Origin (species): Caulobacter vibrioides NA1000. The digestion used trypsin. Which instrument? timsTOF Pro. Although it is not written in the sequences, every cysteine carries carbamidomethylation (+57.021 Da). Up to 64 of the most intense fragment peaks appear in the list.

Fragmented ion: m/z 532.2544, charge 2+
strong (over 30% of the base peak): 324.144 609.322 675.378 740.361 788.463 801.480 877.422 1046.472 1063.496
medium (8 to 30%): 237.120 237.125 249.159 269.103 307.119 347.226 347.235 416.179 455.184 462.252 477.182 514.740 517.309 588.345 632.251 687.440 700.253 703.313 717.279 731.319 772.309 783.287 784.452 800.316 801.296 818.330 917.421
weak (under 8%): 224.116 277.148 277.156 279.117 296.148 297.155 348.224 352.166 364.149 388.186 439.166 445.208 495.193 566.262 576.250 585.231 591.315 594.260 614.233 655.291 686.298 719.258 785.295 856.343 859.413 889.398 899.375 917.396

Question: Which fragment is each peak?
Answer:
347.226 → y3
462.252 → y4
609.322 → y5
740.361 → y6
877.422 → y7
324.144 → b2
455.184 → b3
717.279 → b5
818.330 → b6
917.396 → b7
591.315 → y5-H2O
859.413 → y7-H2O
800.316 → b6-H2O
899.375 → b7-H2O
296.148 → a2
889.398 → a7
1063.496 → parent
364.149 → FDT internal

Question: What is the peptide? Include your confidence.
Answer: WHMFDTVK
Estimated confidence: very high, 99%

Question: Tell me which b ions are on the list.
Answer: b2, b3, b5, b6 and b7.

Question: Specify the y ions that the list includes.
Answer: y3, y4, y5, y6 and y7.